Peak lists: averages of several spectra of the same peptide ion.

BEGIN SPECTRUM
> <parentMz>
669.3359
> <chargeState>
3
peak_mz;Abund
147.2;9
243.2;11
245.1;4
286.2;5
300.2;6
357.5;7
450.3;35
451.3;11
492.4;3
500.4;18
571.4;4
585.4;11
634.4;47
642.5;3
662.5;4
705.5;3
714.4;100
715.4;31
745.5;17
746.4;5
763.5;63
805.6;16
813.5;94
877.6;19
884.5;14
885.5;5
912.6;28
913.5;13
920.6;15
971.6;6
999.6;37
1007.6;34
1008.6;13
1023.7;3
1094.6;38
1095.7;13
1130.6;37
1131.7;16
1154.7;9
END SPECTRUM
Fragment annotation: 147.2 (y1), 450.3 (y4), 634.4 (y6), 763.5 (y7), 1007.6 (y9), 1094.6 (y10), 585.4 (b5), 714.4 (b6), 813.5 (b7), 912.6 (b8), 999.6 (b9), 500.4 (b9(2+)), 1130.6 (b10), 745.5 (y7-H2O), 884.5 (a8), 971.6 (a9), 451.3 (y4+i), 715.4 (b6+i), 913.5 (b8+i), 1008.6 (y9+i), 1095.7 (y10+i), 1131.7 (b10+i)
Candidate peptides: {"RPEMAEVVSMLEAIDTSK": "99%"}
Monoisotopic mass: 2004.9860 Da
Stretches of unproven order: R1-A5, A13-I14, D15-S17

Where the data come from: Sample origin: Zea mays. MS2 fragmentation method: HCD. Fragments were measured at unit resolution, so match them within 0.5 m/z.